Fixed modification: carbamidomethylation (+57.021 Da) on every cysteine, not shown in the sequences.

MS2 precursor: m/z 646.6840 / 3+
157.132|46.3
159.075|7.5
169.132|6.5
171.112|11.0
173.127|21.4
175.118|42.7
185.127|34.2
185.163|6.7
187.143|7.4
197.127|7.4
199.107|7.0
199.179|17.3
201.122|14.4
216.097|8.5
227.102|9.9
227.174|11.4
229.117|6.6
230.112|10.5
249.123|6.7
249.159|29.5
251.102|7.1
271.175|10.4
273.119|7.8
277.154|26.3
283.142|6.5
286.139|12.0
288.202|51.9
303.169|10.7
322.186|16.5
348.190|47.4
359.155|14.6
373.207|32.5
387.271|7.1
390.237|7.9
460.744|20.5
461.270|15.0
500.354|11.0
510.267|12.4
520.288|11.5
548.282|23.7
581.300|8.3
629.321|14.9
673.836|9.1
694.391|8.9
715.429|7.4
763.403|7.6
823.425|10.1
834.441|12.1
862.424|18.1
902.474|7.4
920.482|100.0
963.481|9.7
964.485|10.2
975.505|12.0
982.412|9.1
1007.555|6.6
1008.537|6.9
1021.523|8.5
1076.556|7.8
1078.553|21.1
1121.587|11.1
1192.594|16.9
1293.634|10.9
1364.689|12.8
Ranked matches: {"ALYLIATNGTPELAHPEK": "99%"}
PTMs: none
Molecular formula: C88H140N22O27
Calculated monoisotopic mass: 1937.0258 Da
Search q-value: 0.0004
Stretches of unproven order: A1-L2, P16-K18
Interpreted peaks:
* 920.482 = y8
* 348.190 = b3
* 157.132 = a2
* 185.127 = b2
* 373.207 = y3
* 249.159 = internal-LY-CO
* 277.154 = internal-LY
* 548.282 = internal-PELAH
* 1078.553 = y10
* 460.744 = y8 2+
* 199.179 = internal-LI-CO
* 1192.594 = y11
* 322.186 = internal-LAH
* 461.270 = b4
* 1364.689 = y13
* 510.267 = y4
* 227.174 = internal-LI
* 171.112 = internal-TP-CO
* 1293.634 = y12
* 823.425 = y7
* 227.102 = internal-PE
* 673.836 = y13-H2O 2+
* 694.391 = y6
* 1021.523 = y9
* 216.097 = internal-TN
* 581.300 = y5
* 390.237 = internal-LYL
* 273.119 = internal-TNG
* 159.075 = internal-GT
* 902.474 = y8-H2O
* 199.107 = internal-TP

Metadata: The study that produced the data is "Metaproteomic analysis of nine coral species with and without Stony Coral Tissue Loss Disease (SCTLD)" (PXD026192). Sample conditions: organism: Dichocoenia stokesii; material: coral nubbin (tissue with skeleton). The proteins had been digested by trypsin. The instrument in this experiment was Orbitrap Fusion Lumos.